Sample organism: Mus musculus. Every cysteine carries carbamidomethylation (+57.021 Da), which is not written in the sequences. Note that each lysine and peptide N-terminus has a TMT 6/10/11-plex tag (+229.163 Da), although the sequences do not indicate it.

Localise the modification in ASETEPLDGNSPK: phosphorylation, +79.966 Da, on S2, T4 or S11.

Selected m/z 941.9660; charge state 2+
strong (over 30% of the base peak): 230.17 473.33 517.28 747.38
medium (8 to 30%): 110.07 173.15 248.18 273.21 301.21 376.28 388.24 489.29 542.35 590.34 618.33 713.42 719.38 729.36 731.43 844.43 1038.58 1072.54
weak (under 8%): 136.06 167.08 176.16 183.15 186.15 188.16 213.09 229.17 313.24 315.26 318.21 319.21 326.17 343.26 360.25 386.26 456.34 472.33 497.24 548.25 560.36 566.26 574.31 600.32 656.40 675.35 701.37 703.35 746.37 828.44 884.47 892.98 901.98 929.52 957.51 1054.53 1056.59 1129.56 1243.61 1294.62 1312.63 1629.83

Compatible with b4 at 618.33, b5 at 747.38 and b8 at 1072.54: S11. Not compatible: T4. What is seen for b3 at 517.28, b4 at 618.33 and b5 at 747.38 fits S11 and does not fit S2. Result: site S11, ASETEPLDGNS[+79.9663]PK.

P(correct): 99%
Interpreted peaks: 473.33 -> y2 | 230.17 -> intact tag | 747.38 -> b5 | 517.28 -> b3 | 618.33 -> b4 | 719.38 -> a5 | 1072.54 -> b8 | 376.28 -> y1 | 301.21 -> b1 | 388.24 -> b2 | 489.29 -> a3 | 542.35 -> y3-H3PO4 | 273.21 -> a1 | 713.42 -> y5-H3PO4 | 1038.58 -> y8-H3PO4 | 590.34 -> a4 | 844.43 -> b6 | 729.36 -> b5-H2O | 892.98 -> precursor-H3PO4++ | 600.32 -> b4-H2O | 828.44 -> y6-H3PO4 | 326.17 -> int PLD | 360.25 -> a2 | 656.40 -> y4-H3PO4 | 1312.63 -> b11-H3PO4 | 1243.61 -> b10 | 957.51 -> b7 | 1054.53 -> b8-H2O | 929.52 -> a7 | 1129.56 -> b9 | 497.24 -> int PLDGN